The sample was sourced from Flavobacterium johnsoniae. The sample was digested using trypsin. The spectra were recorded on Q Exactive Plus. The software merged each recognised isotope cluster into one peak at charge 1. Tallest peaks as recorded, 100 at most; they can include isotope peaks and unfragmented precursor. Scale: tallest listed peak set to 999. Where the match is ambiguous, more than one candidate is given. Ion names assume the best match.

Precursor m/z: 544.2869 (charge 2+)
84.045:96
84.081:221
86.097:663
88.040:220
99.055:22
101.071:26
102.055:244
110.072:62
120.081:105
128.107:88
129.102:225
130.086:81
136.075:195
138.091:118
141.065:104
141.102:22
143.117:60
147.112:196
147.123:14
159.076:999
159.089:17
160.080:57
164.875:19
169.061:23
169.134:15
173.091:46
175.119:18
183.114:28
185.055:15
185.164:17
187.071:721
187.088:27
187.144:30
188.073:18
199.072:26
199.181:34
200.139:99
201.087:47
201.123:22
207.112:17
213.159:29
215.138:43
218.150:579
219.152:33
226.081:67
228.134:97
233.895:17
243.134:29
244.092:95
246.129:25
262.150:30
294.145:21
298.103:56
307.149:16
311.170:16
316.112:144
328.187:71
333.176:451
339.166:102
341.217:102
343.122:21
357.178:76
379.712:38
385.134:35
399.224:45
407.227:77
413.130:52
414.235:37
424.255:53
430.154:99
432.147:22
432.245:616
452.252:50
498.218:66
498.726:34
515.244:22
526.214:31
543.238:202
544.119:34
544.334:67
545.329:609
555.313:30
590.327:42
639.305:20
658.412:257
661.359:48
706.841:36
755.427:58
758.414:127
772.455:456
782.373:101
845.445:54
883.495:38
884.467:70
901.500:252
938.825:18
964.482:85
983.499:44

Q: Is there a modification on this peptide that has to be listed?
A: Yes - deamidation on N8.

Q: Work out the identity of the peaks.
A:
m/z 84.045: immonium E-H2O
m/z 84.081: immonium K-NH3
m/z 86.097: immonium L/I
m/z 88.040: a1
m/z 102.055: immonium E
m/z 129.102: y1-H2O
m/z 130.086: y1-NH3
m/z 147.112: y1
m/z 159.076: a2
m/z 160.080: a2 iso1
m/z 169.061: b2-H2O
m/z 173.091: internal AE-CO
m/z 185.164: internal IV-CO
m/z 187.071: b2
m/z 188.073: b2 iso1
m/z 200.139: y2-H2O
m/z 201.087: internal AE
m/z 201.123: y2-NH3
m/z 213.159: internal IV
m/z 218.150: y2
m/z 219.152: y2 iso1
m/z 226.081: internal EN-H2O
m/z 228.134: internal NL
m/z 244.092: internal EN
m/z 298.103: b3-H2O
m/z 316.112: b3
m/z 328.187: internal IVN[Deamidated]
m/z 333.176: y3
m/z 339.166: internal ENL-H2O
m/z 341.217: internal NLI
m/z 357.178: internal ENL
m/z 399.224: internal IVN[Deamidated]A
m/z 413.130: b4-NH3
m/z 414.235: y4-H2O
m/z 430.154: b4
m/z 432.245: y4
m/z 526.214: b5-NH3
m/z 658.412: y6
m/z 755.427: y7-NH3
m/z 772.455: y7
m/z 883.495: y8-H2O
m/z 884.467: y8-NH3
m/z 901.500: y8

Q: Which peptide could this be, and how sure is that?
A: DAENLIVN[Deamidated]AK
Confidence: firm

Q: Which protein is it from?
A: Tetratricopeptide repeat-containing protein (SAMN05444388_105333, A0A1M5PDG3), residues 46 to 55.

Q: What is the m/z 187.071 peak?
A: Identity of m/z 187.071: b2 - the first 2 residues (DA), charge 1+.